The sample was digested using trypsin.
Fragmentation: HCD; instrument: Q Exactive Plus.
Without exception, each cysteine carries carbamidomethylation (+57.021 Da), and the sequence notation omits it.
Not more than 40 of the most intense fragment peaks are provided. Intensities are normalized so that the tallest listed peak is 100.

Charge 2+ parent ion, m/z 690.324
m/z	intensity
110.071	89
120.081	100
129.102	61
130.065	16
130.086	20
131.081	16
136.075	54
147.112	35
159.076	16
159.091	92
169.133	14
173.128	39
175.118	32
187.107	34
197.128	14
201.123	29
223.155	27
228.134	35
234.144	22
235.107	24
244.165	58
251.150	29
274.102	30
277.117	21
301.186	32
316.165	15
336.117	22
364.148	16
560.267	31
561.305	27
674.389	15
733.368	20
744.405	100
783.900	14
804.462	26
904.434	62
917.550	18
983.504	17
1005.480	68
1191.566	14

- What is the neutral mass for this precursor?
  From (m/z − 1.00728) × 2 we get 1378.633 Da.

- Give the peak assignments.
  {"159.091": "W immonium", "175.118": "y1", "744.405": "y6", "904.434": "y7", "1005.480": "y8", "1191.566": "y9"}

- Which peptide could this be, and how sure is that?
  STWTCPMEVLR
Posterior probability: 99%
Runners-up: -

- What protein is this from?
  Guanine deaminase (Gda, Q9R111), residues 20 to 30 (not unique: other genes encoding it, 1).

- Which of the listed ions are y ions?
  y1, y6, y7, y8 and y9.

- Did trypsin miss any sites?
  No.